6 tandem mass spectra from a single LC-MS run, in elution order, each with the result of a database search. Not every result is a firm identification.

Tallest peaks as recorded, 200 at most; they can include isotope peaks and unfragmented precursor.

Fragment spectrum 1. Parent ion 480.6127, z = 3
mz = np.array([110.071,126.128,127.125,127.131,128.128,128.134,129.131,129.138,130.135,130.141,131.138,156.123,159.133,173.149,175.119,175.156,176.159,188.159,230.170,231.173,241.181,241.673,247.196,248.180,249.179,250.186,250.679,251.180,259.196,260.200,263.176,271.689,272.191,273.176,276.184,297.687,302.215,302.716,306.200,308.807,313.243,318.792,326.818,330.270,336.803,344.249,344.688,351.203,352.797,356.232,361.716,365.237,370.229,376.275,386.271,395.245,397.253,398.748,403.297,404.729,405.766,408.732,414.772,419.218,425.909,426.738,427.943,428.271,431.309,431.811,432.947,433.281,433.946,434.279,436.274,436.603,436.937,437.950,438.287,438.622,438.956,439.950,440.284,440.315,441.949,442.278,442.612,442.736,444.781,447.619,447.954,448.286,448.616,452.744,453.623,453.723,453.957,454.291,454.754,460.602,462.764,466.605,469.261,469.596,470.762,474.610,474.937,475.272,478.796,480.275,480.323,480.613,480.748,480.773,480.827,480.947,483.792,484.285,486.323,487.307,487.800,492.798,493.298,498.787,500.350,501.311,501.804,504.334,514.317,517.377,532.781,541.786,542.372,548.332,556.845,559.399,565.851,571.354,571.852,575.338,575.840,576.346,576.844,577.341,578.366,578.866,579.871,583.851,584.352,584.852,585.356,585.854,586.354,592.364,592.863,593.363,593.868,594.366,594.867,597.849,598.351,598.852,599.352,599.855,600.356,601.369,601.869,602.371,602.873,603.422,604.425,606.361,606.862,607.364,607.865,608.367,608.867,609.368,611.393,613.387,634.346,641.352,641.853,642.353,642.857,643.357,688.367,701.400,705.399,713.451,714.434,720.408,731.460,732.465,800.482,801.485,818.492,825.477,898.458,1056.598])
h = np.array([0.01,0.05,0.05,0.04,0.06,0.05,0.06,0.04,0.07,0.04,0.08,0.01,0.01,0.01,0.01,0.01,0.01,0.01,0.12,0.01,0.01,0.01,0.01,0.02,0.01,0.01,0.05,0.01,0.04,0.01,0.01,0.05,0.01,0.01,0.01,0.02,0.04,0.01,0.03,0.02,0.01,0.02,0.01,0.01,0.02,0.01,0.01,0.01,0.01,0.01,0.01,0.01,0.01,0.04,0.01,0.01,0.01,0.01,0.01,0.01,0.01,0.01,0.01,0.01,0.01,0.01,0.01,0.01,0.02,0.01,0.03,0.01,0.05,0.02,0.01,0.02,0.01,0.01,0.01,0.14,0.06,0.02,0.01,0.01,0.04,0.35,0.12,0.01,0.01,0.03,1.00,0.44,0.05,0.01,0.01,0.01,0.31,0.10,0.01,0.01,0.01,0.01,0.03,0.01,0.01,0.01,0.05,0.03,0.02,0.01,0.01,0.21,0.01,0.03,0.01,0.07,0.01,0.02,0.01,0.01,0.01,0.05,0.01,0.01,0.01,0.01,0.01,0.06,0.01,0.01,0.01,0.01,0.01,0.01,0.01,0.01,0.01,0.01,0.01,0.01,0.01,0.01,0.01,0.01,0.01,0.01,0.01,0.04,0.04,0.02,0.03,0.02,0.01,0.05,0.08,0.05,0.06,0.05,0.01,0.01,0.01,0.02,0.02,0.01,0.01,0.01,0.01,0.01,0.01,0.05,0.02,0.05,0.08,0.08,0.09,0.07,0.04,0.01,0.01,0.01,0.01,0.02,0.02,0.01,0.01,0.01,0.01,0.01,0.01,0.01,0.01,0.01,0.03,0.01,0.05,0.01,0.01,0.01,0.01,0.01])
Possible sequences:
  (+229.16)-RRS(+79.97)QVQK(+229.16) | high, 95%
Molecular formula: C52[13C]8H109N18[15N]2O18P
Calculated mass: 1438.8175 Da
Precursor error: -0.9 ppm
Protein match: Serine/threonine-protein kinase WNK2 (Wnk2, Q3UH66)
Labelled peaks: reporter ion 126.13, reporter ion 127.13, reporter ion 127.13, reporter ion 128.13, reporter ion 128.13, reporter ion 129.13, reporter ion 129.14, reporter ion 130.14, reporter ion 130.14, reporter ion 131.14, cleaved tag 230.17, cleaved tag isotope 231.17, b2-NH3++ 263.18, b2++ 271.69, b2++ isotope 272.19, b3-H3PO4++ 306.20, b4-H3PO4++ 370.23, y1 376.28, b1 386.27, b4++ 419.22, precursor-H3PO4+++ 447.95, precursor-H3PO4+++ isotope 448.29, precursor-H2O+++ 474.61, precursor-NH3+++ 474.94, precursor-NH3+++ isotope 475.27, y6-H3PO4++ 478.80, precursor+++ 480.61, b6-H3PO4++ 483.79, y2-H2O 486.32, y2-NH3 487.31, y2 504.33, b6++ 532.78, b2 542.37, b3-H3PO4 611.39, y4-H2O 713.45, y4-NH3 714.43, y4 731.46, y4 isotope 732.47, y5-H3PO4 800.48, y5-H3PO4 isotope 801.49, y5 898.46

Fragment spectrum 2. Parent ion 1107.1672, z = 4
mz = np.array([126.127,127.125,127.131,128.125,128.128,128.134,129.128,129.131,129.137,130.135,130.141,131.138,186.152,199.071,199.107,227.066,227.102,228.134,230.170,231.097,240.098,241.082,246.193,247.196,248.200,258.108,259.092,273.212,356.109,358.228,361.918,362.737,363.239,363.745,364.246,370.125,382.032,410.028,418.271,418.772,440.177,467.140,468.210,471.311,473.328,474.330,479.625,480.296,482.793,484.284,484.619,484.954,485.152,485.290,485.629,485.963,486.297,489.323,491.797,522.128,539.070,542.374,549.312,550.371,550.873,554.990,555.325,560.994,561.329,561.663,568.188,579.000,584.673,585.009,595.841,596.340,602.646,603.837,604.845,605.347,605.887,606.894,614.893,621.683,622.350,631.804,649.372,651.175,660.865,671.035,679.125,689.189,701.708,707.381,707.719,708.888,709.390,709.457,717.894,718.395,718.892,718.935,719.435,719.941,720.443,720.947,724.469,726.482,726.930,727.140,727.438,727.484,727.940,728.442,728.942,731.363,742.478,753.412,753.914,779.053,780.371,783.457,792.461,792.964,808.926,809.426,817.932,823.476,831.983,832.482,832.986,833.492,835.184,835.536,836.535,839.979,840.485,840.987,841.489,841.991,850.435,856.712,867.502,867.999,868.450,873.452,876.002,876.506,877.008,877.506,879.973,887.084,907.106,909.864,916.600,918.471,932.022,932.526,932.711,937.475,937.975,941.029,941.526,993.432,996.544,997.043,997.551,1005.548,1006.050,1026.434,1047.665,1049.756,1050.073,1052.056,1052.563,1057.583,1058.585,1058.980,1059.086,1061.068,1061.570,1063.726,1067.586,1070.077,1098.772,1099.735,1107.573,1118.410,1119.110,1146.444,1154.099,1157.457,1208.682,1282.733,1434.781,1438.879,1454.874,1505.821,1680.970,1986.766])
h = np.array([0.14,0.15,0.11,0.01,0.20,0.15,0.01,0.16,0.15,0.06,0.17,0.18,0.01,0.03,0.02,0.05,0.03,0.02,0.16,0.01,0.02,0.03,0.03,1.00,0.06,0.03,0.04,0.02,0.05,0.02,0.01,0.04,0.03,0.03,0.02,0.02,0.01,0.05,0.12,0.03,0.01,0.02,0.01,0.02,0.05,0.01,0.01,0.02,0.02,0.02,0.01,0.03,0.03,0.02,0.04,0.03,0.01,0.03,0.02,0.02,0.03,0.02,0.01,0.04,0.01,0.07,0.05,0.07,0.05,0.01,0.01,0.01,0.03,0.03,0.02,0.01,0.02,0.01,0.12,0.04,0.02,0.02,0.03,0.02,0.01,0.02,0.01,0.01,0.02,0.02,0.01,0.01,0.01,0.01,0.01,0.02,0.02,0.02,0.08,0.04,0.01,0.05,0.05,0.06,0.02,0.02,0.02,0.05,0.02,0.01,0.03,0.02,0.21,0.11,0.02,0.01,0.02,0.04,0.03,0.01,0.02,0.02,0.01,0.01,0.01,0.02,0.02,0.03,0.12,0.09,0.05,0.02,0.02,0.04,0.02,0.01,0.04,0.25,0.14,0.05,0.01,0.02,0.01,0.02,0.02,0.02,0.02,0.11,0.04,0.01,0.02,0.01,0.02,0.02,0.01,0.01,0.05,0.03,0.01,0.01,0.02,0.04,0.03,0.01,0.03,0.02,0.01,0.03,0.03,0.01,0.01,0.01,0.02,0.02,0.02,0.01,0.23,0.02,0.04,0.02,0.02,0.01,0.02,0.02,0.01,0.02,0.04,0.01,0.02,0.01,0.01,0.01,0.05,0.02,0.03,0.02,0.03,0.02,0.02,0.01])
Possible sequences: no reliable match

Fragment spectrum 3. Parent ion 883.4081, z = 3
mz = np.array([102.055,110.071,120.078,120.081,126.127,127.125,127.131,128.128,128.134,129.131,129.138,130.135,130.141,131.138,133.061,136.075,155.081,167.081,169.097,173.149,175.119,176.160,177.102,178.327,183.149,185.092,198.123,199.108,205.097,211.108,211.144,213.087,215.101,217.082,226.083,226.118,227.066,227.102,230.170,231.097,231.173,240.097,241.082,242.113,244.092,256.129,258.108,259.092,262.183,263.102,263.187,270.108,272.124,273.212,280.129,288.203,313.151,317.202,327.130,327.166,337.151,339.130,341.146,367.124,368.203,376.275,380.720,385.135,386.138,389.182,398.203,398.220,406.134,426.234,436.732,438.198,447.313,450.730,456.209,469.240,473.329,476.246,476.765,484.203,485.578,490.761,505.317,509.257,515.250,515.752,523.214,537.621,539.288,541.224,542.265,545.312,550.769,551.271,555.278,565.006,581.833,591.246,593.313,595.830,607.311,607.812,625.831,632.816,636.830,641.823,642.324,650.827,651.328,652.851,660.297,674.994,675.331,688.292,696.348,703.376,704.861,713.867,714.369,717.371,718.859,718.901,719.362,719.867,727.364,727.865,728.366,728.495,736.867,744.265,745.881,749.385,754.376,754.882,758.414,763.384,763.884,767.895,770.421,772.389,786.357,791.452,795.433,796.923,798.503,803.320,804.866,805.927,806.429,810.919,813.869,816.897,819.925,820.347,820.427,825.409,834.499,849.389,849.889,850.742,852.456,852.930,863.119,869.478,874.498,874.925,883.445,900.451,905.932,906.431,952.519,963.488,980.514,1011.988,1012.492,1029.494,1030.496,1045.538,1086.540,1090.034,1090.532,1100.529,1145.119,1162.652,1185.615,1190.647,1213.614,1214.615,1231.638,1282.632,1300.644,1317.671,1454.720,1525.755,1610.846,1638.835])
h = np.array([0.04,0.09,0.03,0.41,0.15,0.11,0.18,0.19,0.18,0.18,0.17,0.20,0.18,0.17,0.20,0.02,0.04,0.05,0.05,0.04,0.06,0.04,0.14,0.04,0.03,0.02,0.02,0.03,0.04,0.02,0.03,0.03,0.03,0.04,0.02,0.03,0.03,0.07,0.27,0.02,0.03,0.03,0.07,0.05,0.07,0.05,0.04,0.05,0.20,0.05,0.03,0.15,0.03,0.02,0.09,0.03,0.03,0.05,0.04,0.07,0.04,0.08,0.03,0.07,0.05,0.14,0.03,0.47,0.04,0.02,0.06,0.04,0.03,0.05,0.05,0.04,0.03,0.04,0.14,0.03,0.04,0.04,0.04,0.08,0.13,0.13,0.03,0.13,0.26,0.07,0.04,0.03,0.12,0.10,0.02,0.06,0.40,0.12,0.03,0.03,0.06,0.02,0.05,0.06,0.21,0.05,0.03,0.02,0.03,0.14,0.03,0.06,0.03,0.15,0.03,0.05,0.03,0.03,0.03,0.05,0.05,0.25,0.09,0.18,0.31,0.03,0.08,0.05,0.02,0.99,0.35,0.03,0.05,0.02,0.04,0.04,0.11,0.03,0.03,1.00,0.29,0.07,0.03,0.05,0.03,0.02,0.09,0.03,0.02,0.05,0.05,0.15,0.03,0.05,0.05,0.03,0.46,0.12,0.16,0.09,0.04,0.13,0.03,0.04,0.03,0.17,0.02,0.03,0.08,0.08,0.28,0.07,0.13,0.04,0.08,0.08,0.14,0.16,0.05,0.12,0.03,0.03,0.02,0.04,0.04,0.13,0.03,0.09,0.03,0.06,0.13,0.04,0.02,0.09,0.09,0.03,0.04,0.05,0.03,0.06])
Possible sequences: no confident match

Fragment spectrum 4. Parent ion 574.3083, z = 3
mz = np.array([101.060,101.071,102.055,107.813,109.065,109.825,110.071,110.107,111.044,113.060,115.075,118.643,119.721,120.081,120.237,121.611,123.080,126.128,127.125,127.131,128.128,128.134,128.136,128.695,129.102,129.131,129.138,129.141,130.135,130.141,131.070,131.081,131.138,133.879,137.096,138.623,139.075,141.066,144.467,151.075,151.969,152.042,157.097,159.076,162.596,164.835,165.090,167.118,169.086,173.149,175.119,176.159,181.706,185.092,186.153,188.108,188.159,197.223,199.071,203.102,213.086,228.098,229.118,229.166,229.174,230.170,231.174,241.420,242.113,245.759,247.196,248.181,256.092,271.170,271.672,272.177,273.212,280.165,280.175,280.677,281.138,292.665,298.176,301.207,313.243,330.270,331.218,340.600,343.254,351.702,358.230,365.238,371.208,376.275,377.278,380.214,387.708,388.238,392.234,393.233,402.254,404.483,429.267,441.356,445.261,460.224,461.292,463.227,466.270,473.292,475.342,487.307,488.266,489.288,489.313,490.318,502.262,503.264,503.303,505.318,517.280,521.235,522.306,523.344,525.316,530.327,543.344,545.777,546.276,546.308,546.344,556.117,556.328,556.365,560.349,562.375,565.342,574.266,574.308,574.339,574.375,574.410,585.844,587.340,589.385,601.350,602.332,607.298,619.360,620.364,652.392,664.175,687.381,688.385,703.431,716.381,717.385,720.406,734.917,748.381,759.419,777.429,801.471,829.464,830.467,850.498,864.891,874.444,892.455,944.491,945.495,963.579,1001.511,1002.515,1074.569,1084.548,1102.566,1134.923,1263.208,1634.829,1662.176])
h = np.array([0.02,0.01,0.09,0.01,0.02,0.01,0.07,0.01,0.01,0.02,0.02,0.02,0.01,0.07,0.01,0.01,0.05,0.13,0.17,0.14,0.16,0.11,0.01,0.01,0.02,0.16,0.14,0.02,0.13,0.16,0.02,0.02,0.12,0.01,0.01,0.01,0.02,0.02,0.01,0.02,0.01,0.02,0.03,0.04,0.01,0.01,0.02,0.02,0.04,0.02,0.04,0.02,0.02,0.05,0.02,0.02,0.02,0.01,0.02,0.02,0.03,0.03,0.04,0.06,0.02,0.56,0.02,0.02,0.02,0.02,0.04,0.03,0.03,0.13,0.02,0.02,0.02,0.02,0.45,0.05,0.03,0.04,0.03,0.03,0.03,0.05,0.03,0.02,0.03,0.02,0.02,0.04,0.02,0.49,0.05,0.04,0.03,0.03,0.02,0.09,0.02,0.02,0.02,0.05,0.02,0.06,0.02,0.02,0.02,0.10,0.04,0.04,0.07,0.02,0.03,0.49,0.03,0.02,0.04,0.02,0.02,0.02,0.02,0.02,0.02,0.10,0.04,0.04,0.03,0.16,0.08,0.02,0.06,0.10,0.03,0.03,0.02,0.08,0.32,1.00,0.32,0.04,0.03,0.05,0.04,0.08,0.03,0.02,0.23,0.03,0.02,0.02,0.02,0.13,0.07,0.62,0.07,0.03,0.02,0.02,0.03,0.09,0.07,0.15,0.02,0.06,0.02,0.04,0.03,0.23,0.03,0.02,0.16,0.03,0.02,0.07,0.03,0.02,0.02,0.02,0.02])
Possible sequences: no confident match

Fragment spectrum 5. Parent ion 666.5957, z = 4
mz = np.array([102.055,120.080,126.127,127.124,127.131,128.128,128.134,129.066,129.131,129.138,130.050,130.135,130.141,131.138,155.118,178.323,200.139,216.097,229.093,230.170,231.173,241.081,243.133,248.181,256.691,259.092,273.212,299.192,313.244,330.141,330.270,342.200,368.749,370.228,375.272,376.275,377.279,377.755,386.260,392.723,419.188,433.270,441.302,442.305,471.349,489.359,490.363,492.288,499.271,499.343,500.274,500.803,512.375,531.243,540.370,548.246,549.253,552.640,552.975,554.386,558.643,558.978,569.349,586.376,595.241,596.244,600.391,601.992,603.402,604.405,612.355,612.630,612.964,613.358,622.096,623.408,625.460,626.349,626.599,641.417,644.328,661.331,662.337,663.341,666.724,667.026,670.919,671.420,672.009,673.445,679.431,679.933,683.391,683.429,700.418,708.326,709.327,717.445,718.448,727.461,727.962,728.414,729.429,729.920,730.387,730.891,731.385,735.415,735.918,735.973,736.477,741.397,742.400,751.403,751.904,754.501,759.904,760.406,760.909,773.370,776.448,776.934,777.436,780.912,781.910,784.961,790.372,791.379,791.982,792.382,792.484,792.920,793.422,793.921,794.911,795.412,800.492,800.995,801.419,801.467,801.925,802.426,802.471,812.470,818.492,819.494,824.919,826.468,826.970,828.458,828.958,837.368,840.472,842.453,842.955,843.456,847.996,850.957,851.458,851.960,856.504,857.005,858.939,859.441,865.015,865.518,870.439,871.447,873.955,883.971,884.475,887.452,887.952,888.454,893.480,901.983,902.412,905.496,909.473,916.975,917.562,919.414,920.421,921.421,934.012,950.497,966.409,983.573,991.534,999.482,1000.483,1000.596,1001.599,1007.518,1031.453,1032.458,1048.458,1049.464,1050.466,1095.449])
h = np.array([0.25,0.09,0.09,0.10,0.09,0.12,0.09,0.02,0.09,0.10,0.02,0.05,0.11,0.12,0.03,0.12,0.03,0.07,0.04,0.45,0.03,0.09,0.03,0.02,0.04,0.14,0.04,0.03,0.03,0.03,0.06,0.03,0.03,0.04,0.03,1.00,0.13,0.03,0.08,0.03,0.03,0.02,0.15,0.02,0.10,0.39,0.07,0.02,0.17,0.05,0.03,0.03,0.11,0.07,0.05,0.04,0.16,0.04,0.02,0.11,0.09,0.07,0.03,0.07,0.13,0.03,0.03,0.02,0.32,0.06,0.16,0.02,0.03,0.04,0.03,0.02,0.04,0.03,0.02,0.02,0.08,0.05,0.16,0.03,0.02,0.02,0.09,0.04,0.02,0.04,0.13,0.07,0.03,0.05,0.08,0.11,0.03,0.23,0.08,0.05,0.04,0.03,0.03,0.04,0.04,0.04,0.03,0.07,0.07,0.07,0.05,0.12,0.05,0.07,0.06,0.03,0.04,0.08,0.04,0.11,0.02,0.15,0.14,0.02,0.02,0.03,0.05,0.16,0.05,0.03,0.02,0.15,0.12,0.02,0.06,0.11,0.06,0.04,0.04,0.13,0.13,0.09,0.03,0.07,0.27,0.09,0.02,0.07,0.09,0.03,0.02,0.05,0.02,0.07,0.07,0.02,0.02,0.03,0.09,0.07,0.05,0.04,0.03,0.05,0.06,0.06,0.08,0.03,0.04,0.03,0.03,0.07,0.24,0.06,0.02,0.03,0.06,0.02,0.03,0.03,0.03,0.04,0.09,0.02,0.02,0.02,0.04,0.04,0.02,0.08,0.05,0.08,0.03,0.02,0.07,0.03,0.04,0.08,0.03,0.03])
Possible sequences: no confident match

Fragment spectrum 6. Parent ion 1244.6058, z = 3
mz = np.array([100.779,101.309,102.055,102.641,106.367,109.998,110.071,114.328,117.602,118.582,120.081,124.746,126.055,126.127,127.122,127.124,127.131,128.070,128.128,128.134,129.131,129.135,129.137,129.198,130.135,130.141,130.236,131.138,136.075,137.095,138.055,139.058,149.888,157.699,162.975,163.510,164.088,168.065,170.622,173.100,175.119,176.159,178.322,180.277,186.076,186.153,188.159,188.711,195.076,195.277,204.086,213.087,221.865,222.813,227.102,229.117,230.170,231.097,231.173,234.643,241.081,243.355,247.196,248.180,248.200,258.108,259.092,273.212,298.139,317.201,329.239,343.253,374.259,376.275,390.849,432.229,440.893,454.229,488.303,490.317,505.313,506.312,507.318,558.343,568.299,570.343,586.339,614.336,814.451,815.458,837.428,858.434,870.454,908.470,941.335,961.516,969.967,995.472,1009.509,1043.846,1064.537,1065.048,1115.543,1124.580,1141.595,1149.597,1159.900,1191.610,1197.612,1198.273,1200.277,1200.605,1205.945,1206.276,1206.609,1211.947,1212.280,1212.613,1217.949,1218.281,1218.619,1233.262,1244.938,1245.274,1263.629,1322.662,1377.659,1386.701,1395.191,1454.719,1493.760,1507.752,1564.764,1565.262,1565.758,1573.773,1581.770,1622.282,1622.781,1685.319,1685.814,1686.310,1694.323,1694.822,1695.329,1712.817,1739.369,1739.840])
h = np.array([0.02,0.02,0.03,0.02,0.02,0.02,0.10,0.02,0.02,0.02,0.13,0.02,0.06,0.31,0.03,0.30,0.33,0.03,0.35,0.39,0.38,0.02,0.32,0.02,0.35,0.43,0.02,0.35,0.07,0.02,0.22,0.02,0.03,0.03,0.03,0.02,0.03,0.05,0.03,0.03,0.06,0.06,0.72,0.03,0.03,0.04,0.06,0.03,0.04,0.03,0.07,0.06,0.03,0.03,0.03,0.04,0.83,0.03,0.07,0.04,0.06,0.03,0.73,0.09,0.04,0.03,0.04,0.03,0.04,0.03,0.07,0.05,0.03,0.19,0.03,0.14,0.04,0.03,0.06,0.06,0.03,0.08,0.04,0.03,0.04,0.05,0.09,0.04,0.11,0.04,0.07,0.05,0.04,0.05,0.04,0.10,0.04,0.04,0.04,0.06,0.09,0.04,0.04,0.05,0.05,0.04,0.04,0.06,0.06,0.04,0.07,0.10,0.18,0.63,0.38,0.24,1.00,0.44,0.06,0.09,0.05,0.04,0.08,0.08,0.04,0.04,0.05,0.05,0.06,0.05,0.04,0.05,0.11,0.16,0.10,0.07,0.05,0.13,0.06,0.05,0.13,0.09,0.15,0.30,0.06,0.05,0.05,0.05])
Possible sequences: no confident match

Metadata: In terms of species, the sample is from Mus musculus. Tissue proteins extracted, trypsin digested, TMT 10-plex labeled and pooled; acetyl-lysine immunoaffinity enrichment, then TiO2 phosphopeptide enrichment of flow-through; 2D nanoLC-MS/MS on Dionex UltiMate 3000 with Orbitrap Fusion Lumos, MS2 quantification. Recorded for this sample: strain: C57BL/6J; material: quadriceps muscle; extract: TiO2 phosphopeptide enrichment (acetyl-lysine flow-through); sex: female; mixed groups: young, aged, aged + Corylin, pooled reference. Digestion protease: trypsin. Analysis was carried out on Orbitrap Fusion Lumos.